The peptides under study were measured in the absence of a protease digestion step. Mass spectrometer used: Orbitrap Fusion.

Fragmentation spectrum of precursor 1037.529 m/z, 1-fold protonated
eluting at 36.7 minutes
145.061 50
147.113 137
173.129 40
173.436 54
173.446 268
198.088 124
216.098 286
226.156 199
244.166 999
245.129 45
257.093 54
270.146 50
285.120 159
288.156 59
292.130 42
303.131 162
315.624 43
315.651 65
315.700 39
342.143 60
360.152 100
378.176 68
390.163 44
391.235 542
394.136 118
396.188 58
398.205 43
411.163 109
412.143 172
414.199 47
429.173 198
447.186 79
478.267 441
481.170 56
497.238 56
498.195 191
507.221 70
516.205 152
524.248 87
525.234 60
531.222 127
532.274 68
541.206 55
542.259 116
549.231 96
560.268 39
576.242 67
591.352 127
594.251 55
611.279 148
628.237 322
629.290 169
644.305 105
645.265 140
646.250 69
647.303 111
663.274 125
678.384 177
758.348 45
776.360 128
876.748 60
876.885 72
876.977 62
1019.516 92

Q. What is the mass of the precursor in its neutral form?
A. In daltons, 1036.522, from (m/z − 1.00728) × 1.

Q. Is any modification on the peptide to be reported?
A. Negative.

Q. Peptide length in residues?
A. Residues: 10.

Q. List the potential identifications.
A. GSSQSLSFPK
Est. probability: 99%

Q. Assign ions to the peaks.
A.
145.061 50 b2
147.113 137 y1
173.129 40 ?
173.436 54 ?
173.446 268 ?
198.088 124 internal-SQ-18
216.098 286 internal-SQ
226.156 199 y2-18
244.166 999 y2
245.129 45 internal-FP
257.093 54 ?
270.146 50 internal-SLS-18
285.120 159 internal-SSQ-18
288.156 59 internal-SLS
292.130 42 ?
303.131 162 internal-SSQ
315.624 43 ?
315.651 65 ?
315.700 39 ?
342.143 60 ?
360.152 100 b4
378.176 68 ?
390.163 44 internal-SSQS
391.235 542 y3
394.136 118 ?
396.188 58 ?
398.205 43 ?
411.163 109 ?
412.143 172 ?
414.199 47 ?
429.173 198 b5-18
447.186 79 b5
478.267 441 y4
481.170 56 ?
497.238 56 ?
498.195 191 ?
507.221 70 ?
516.205 152 ?
524.248 87 ?
525.234 60 ?
531.222 127 ?
532.274 68 a6
541.206 55 ?
542.259 116 b6-18
549.231 96 ?
560.268 39 b6
576.242 67 ?
591.352 127 y5
594.251 55 ?
611.279 148 ?
628.237 322 ?
629.290 169 b7-18
644.305 105 ?
645.265 140 ?
646.250 69 ?
647.303 111 b7
663.274 125 ?
678.384 177 y6
758.348 45 ?
776.360 128 b8-18
876.748 60 ?
876.885 72 ?
876.977 62 ?
1019.516 92 p-18